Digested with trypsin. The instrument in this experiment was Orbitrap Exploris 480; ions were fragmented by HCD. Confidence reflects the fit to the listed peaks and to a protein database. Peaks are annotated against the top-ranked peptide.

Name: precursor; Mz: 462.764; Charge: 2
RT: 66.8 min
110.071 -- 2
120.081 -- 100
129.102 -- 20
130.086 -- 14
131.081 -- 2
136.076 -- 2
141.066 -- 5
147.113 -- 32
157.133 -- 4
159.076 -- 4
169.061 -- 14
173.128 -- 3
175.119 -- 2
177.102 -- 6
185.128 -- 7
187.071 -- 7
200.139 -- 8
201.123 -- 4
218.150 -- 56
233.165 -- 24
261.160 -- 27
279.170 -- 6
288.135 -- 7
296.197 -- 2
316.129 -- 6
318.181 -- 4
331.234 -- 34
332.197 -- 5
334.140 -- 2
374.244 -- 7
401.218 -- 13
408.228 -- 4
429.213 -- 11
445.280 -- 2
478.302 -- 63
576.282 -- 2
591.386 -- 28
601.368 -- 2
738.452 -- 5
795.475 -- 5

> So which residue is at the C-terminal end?
Lysine (K)

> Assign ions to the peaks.
147.113 [y(1)+ +K] | 218.150 [y(2)+ +A] | 331.234 [y(3)+ +L] | 478.302 [y(4)+ +F] | 591.386 [y(5)+ +L] | 296.197 [y(5)++] | 738.452 [y(6)+ +F] | 795.475 [y(7)+ +G] | 187.071 [b(2)+ +EG] | 334.140 [b(3)+ +F] | 129.102 [y(1)-H2O+] | 130.086 [y(1)-NH3+] | 200.139 [y(2)-H2O+] | 201.123 [y(2)-NH3+] | 169.061 [b(2)-H2O+] | 316.129 [b(3)-H2O+] | 429.213 [b(4)-H2O+] | 576.282 [b(5)-H2O+] | 159.076 [a(2)+] | 157.133 [int. LA-CO] | 185.128 [int. LA] | 233.165 [int. FL-CO] | 261.160 [int. FL] | 318.181 [int. GFL] | 332.197 [int. FLA] | 374.244 [int. LFL] | 408.228 [int. FLF] | 445.280 [int. LFLA] | 120.081 [immonium F]

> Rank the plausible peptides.
- EGFLFLAK [0.99]

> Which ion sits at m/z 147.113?
Ion y(1)+ is the peak at m/z 147.113: the last residue (K), charge 1+.

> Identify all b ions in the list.
b2 and b3.

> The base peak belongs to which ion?
m/z: 120.081 | Ion: immonium F | Description: the immonium ion of phenylalanine

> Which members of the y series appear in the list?
y1, y2, y3, y4, y5, y6 and y7.